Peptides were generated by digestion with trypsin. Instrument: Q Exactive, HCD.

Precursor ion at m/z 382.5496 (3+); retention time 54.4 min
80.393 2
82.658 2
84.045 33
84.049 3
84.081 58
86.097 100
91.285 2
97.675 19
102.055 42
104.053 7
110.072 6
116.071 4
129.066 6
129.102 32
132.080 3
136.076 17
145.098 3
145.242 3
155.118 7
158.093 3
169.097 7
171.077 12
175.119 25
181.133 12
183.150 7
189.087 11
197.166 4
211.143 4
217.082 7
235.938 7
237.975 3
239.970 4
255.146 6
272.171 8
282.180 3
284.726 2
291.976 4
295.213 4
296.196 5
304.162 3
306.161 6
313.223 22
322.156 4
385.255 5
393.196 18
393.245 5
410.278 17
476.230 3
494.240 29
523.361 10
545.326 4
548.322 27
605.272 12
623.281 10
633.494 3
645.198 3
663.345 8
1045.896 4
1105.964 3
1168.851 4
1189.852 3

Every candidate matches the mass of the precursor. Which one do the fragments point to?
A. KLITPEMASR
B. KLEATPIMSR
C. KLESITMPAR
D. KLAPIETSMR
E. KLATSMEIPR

D
The matched b and y ions number 1 for A, 2 for B, 1 for C, 8 for D and 4 for E.

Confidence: very strong, 99%
Assigned peaks: {"Imm-E-H2O": 84.045, "Imm-K-NH3": 84.081, "Imm-L/I": 86.097, "Imm-E": 102.055, "Imm-M": 104.053, "y(1)-NH3": 158.093, "internal AP": 169.097, "internal TS-H2O": 171.077, "y(1)": 175.119, "internal PI-CO": 183.150, "internal TS": 189.087, "internal PI": 211.143, "internal LAP": 282.180, "b(3)-H2O": 295.213, "b(3)-NH3": 296.196, "y(2)": 306.161, "b(3)": 313.223, "y(3)": 393.196, "b(4)-NH3": 393.245, "b(4)": 410.278, "y(4)-H2O": 476.230, "y(4)": 494.240, "b(5)": 523.361, "y(5)-H2O": 605.272, "y(5)": 623.281}